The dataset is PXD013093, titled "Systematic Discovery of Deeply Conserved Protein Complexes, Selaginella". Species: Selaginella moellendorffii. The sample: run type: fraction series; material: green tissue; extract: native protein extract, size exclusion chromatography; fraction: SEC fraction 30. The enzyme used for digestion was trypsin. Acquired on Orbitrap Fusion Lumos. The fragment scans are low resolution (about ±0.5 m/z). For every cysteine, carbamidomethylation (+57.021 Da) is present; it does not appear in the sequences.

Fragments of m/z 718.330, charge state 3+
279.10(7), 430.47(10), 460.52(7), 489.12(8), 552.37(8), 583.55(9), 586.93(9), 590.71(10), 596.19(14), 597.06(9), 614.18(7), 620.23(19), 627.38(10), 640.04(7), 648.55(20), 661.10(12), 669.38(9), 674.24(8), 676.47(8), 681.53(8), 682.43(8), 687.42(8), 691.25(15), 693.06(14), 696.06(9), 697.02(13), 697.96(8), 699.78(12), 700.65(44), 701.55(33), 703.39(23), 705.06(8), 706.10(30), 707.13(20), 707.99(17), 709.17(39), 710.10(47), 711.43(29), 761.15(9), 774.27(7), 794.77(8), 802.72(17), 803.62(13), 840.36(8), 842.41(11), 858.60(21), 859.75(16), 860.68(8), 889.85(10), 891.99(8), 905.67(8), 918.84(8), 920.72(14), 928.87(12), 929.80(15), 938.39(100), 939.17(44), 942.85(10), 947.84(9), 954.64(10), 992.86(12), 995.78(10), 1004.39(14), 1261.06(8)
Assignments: 430.47 (y4), 802.72 (y8), 992.86 (y9 +W[Trp->Kynurenin]), 648.55 (y12^2 +SSE), 889.85 (y16^2), 938.39 (y17^2 +P), 995.78 (y18^2 +D), 279.10 (b2 +YD), 711.43 (b6), 858.60 (b7 +F), 676.47 (b11^2), 947.84 (b17^2), 1004.39 (b18^2 +I), 583.55 (y6-NH3)
Rank 1: YDPDGYFSSEW[Trp->Kynurenin]SDAVLGIK (probable)
Calculated monoisotopic mass: 2151.9637 Da | Backbone bonds with an ion: 10 of 18 | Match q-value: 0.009 | Observed mass: 2151.968 Da | Residues the ladder does not order: D4-Y6, S8-E10, S12-V15, L16-G17